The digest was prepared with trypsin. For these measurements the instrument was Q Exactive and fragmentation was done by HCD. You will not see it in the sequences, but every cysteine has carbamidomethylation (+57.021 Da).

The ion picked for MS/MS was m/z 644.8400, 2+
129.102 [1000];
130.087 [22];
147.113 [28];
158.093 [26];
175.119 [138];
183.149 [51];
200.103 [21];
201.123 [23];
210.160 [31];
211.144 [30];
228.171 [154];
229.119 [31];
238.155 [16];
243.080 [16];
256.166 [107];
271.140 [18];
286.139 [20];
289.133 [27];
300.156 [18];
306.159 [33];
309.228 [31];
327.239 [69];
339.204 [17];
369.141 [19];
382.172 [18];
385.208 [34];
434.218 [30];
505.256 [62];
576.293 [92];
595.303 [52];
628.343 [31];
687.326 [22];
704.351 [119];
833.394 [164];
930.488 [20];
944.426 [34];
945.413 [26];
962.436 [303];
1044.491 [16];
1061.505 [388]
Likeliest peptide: VKVEEQAAQMR
Assignment confidence: almost certain, 99%
Modified residues: none
Mass error: +3.8 ppm
Matched intensity: 57%
Cleavages seen: 10 of 10
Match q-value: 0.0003
Precursor neutral mass: 1287.665 Da
Matched peaks:
mz,ion
158.093,y(1)-NH3
175.119,y(1)
200.103,int. QA
201.123,int. VE-CO
210.160,b(2)-H2O
211.144,b(2)-NH3
228.171,b(2)
229.119,int. VE
271.140,int. QAA
289.133,y(2)-NH3
306.159,y(2)
309.228,b(3)-H2O
327.239,b(3)
434.218,y(3)
505.256,y(4)
576.293,y(5)
595.303,y(10)²⁺
687.326,y(6)-NH3
704.351,y(6)
833.394,y(7)
944.426,y(8)-H2O
945.413,y(8)-NH3
962.436,y(8)
1061.505,y(9)